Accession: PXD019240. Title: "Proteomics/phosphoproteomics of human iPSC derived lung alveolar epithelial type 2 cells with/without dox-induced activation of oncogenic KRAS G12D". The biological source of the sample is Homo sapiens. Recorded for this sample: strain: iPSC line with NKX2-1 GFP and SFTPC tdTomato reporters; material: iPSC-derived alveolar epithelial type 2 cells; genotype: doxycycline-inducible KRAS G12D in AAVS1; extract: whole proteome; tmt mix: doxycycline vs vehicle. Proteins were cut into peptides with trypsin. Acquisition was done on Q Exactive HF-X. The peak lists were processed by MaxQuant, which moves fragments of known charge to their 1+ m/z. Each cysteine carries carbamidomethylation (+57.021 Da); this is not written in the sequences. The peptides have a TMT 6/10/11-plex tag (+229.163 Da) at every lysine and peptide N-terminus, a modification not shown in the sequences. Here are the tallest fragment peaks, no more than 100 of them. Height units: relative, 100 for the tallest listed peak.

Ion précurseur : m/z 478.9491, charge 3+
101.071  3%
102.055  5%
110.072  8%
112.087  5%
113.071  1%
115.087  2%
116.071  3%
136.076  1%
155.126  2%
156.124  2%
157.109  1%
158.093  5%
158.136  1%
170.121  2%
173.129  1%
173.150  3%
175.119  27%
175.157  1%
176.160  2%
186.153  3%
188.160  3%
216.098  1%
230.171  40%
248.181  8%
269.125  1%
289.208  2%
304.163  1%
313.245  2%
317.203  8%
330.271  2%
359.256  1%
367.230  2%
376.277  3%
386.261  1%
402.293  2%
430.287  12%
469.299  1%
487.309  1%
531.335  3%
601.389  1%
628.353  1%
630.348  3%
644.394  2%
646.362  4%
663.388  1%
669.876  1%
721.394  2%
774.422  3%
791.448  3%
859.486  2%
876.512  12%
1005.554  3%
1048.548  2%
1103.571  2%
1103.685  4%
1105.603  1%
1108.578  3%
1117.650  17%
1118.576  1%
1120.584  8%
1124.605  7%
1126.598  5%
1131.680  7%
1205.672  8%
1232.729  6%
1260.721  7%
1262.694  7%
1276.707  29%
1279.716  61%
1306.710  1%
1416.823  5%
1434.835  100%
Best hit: SLESQKER - very high, 99%
PTMs: only the fixed ones; Explained intensity: 54%; Bond coverage: 7 of 7; Source protein: Leucine carboxyl methyltransferase 1 (LCMT1, Q9UIC8); Species: Homo sapiens; Stretches of unproven order: none
Annotated peaks: immonium Q 101.071; immonium E 102.055; immonium R-NH3 112.087; y1-H2O 157.109; y1-NH3 158.093; y1 175.119; cleaved tag 230.171; a1 289.208; y2 304.163; b1 317.203; a2 402.293; b2 430.287; a3 531.335; b4-H2O 628.353; y3-NH3 644.394; b4 646.362; b5 774.422; y5-NH3 859.486; y5 876.512; y6 1005.554; a6 1103.685; b6 1131.680; a7 1232.729; b7 1260.721; precursor 1434.835